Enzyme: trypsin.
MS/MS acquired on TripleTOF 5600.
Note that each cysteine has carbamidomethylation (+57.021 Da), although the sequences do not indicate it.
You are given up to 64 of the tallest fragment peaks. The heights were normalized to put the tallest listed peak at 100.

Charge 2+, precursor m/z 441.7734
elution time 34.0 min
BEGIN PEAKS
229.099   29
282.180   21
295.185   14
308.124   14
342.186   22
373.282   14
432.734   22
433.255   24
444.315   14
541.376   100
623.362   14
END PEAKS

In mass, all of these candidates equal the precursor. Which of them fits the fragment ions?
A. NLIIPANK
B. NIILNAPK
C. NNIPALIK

Pick C, NNIPALIK. A count of matched b and y ions gives 0 for A, 0 for B and 4 for C.

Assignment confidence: 99%
Ion assignments: 373.282 -> y3; 444.315 -> y4; 541.376 -> y5; 623.362 -> b6; 433.255 -> parent-NH3^2+; 282.180 -> internal-IPA